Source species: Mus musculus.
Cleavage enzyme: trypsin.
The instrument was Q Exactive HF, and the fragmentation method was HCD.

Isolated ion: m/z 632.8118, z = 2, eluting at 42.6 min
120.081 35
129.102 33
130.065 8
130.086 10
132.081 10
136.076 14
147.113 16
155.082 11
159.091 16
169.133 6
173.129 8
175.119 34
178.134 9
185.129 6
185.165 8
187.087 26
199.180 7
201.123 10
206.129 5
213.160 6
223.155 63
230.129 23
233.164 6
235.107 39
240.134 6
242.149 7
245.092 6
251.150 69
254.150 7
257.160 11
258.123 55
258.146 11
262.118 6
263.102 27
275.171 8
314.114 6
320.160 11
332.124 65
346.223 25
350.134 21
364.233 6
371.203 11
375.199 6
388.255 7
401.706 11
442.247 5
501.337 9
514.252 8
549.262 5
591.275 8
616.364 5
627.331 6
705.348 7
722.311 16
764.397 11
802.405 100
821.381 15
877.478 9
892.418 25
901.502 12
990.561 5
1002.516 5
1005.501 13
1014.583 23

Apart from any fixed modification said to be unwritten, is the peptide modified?
No modifications to list.

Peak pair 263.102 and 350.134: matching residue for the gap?
The two peaks differ by 87.032; this matches serine (S), residue mass 87.032.

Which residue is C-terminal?
Arginine, i.e. R.

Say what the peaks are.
[(175.119, "y1 +R"), (375.199, "y3 +AE"), (549.262, "y5 +SS"), (705.348, "y7 +GV"), (802.405, "y8 +P"), (401.706, "y8^2+"), (1002.516, "y10 +SI"), (263.102, "b2 +DF"), (350.134, "b3 +S"), (245.092, "b2-18"), (332.124, "b3-18"), (235.107, "a2"), (254.150, "int PGV"), (120.081, "immonium F")]

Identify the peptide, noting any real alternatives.
- DFSIPGVSSAER (confidence 0.99)
Another precursor seems to contribute: HLLGVEDLLQK, charge 2, m/z 632.87; its peaks: y1 147.113, b2 251.150, y2 275.171, b3 364.233, y3 388.255, y4 501.337, y5 616.364, b7 764.397, b8 877.478, y8 901.502, b9 990.561, y9 1014.583